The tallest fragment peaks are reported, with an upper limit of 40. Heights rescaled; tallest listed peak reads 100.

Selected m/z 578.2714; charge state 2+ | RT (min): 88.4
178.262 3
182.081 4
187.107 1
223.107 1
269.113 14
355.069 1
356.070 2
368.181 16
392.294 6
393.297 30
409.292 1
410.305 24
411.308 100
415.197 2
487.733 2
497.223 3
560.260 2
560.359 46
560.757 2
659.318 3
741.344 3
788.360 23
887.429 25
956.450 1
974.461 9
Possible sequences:
#1 WIDPFEVSY	99%
PTMs: none
Elemental formula: C57H74N10O16
Precursor mass error: -0.2 ppm
Matched intensity: 32%
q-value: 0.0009
Precursor neutral mass: 1154.528 Da
Peak annotations:
y1 182.081
y2 269.113
y3 368.181
b3 415.197
y4 497.223
b5 659.318
y6 741.344
b6 788.360
b7 887.429
b8-H2O 956.450
b8 974.461

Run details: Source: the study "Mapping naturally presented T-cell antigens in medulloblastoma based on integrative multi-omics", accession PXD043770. Sample: Homo sapiens. Recorded for this sample: material: brain tumor tissue; clinical group: medulloblastoma; extract: HLA class I immunoprecipitation (W6/32). No protease step here; the peptides were measured undigested. Fragmentation was carried out by CID, with Orbitrap Fusion Lumos as the instrument.